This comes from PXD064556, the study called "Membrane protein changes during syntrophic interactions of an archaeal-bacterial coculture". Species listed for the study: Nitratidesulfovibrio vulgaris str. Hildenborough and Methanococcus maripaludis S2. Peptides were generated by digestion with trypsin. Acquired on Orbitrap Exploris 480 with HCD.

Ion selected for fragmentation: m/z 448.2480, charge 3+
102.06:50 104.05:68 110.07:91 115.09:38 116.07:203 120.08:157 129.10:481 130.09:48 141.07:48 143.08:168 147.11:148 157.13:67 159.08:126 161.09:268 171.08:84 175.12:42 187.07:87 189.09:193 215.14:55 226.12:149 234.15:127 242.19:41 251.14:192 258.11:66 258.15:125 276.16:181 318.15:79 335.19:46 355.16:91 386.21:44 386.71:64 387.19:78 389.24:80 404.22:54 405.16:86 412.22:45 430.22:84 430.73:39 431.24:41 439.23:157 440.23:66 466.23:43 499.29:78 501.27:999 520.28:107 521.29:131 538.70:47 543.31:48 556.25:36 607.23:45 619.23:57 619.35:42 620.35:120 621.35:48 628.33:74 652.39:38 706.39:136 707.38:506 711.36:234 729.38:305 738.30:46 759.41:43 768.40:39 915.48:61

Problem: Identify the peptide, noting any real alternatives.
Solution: GELKAETIPQEK, 0.99

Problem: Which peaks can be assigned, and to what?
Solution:
102.06: immonium E
129.10: y1-H2O
130.09: y1-NH3
147.11: y1
159.08: a2
187.07: b2
251.14: y4++
258.15: y2-H2O
276.16: y2
355.16: internal PQE
386.21: y3-H2O
387.19: y3-NH3
404.22: y3
499.29: b5
501.27: y4
628.33: b6
711.36: b7-H2O
729.38: b7
915.48: y8

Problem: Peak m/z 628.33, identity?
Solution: The ion b6 gives the peak at m/z 628.33; it corresponds to the first 6 residues (GELKAE), charge 1+.

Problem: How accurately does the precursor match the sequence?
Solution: The theoretical m/z is 448.2453, which gives an error of +6.1 ppm.

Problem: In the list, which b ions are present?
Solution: b2, b5, b6 and b7.

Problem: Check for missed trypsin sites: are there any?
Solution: 1, after K4.